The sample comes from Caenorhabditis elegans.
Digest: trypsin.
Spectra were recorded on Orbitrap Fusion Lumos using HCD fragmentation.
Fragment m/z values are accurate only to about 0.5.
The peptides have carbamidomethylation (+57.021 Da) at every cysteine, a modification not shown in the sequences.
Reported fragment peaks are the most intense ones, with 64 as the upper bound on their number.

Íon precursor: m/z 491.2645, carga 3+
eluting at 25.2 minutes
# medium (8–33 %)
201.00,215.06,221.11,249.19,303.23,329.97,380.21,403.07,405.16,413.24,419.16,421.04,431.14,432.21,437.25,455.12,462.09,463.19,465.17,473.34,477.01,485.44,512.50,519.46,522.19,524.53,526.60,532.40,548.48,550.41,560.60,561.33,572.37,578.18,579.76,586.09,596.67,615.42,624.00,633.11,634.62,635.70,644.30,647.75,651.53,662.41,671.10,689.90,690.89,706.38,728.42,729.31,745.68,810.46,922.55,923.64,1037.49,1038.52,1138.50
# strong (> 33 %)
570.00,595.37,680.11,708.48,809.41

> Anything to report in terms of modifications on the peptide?
No reportable modification.

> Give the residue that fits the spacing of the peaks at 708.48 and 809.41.
With a residue mass of 101.05, threonine (T) matches the gap of 100.93.

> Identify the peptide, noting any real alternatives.
LGYTDITIYEKR, probability 0.99

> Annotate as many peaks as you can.
809.41 -> y6 | 680.11 -> y11++ | 595.37 -> y4 | 570.00 -> y9++ | 708.48 -> y5 | 810.46 -> y6 M+1 | 303.23 -> y2 | 1037.49 -> y8 | 651.53 -> y10++ | 462.09 -> y7++ | 432.21 -> y3 | 922.55 -> y7 | 485.44 -> precursor-H2O+++ | 519.46 -> y8++ | 923.64 -> y7 M+1 | 405.16 -> y6++ | 1038.52 -> y8 M+1